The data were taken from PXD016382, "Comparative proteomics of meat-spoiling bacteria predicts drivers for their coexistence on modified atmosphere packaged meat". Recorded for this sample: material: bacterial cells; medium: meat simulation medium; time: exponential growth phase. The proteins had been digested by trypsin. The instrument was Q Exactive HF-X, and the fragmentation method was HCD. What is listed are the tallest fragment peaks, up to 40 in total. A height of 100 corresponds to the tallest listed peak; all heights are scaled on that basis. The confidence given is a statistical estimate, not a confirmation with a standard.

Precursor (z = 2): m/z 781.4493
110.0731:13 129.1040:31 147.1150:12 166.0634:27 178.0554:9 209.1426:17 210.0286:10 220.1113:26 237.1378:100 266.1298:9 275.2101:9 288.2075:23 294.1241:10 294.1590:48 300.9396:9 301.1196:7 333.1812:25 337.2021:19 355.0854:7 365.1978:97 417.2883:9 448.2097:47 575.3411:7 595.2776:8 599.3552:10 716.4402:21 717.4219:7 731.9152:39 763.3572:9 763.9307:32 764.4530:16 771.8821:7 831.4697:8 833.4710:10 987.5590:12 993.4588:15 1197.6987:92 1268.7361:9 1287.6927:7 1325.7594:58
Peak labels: 147.12 = y1 +K | 275.21 = y2 +K | 417.29 = y4 +AA | 716.44 = y7 +GIE | 831.47 = y8 +D | 987.56 = y10 +GV | 1197.70 = y12 +PL | 599.36 = y12++ | 1268.74 = y13 +A | 1325.76 = y14 +G | 731.92 = y15++ +H | 237.14 = b2 +VH | 294.16 = b3 +G | 365.20 = b4 +A | 575.34 = b6 +PL | 1287.69 = b14 | 129.10 = y1-H2O | 209.14 = a2 | 337.20 = a4 | 266.13 = internal HGA | 110.07 = imm. H
Ranked matches:
1. VHGAPLGVDGIEAAKK [0.99]
Mods: none
Monoisotopic mass: 1560.8624 Da
Matched intensity: 67%
Bonds covered: 10 of 15
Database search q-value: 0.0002
Protein's organism: Carnobacterium maltaromaticum
Precursor neutral mass: 1560.884 Da
Stretches of unproven order: P5-L6, G7-V8, G10-E12